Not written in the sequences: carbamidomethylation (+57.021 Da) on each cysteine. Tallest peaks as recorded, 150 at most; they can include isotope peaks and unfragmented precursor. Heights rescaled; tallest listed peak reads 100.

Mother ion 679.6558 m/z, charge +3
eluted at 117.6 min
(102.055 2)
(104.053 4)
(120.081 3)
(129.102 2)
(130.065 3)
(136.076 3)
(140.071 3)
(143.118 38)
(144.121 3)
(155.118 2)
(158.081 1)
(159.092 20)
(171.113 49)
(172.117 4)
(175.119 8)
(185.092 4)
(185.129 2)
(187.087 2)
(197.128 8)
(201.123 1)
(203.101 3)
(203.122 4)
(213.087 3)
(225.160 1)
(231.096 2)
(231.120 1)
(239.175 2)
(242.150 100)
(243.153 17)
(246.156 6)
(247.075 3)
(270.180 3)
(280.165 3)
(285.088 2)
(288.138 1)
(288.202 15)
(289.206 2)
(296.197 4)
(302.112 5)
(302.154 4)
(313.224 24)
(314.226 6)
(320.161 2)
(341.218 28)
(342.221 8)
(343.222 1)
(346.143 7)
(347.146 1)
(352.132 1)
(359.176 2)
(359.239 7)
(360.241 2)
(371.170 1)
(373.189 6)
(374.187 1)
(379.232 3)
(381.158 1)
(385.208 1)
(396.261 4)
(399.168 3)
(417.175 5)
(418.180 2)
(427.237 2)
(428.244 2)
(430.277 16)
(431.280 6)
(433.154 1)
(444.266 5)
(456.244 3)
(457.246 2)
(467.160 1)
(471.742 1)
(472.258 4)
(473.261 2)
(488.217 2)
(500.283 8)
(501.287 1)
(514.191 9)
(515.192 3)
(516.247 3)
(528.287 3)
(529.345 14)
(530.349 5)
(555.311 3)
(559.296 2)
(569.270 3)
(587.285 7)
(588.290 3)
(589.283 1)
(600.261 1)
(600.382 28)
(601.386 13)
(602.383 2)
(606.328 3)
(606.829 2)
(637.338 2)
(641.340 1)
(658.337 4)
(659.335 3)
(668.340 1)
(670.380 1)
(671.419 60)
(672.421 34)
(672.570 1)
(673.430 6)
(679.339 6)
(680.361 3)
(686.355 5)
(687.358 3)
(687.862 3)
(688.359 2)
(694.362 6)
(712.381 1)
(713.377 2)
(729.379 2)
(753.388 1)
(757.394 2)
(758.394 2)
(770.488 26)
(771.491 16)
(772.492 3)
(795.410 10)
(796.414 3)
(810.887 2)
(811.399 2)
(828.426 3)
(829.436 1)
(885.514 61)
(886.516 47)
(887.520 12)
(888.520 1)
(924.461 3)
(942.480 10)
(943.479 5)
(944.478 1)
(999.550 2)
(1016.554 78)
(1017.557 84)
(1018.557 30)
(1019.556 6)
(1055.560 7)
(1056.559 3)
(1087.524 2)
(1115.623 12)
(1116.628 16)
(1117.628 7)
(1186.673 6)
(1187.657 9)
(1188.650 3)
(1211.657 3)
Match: ETWDMYGVLFTGHPDLR
Conf.: probable, 90%
Competing matches: n/a
Chemical formula: C93H133N23O27S | Precursor error: -0.3 ppm | Backbone bonds with an ion: 13 of 16 | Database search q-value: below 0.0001 | Measured neutral mass: 2035.946 Da | Residues the ladder does not order: E1-T2, G7-V8, P14-D15
Ion assignments: 102.055: a(1), 104.053: imm(M), 120.081: imm(F), 136.076: imm(Y), 159.092: imm(W), 175.119: y(1), 203.101: a(2), 213.087: b(2)-H2O, 231.096: b(2), 288.202: y(2), 289.206: y(2) isotope, 399.168: b(3)-H2O, 417.175: b(3), 418.180: b(3) isotope, 471.742: y(8)++, 500.283: y(4), 501.287: y(4) isotope, 514.191: b(4)-H2O, 515.192: b(4)-H2O isotope, 528.287: y(9)++, 606.328: y(11)++, 606.829: y(11)++ isotope, 637.338: y(5), 687.862: y(12)++, 688.359: y(12)++ isotope, 694.362: y(6), 753.388: y(13)++, 795.410: y(7), 796.414: y(7) isotope, 810.887: y(14)++, 924.461: y(8)-H2O, 942.480: y(8), 943.479: y(8) isotope, 944.478: y(8) 2nd isotope, 1055.560: y(9), 1056.559: y(9) isotope, 1211.657: y(11)
Probable co-eluting peptide: GLAVMDVAAVALAR (2+), giving 171.113: b(2), 242.150: b(3), 246.156: y(2), 341.218: b(4), 359.239: y(3), 430.277: y(4), 472.258: b(5), 529.345: y(5), 587.285: b(6), 600.382: y(6), 671.419: y(7), 686.355: b(7), 757.394: b(8), 770.488: y(8), 828.426: b(9), 885.514: y(9), 1016.554: y(10), 1115.623: y(11)

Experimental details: The digestion used trypsin. Instrument: Orbitrap Exploris 480; fragmentation: HCD.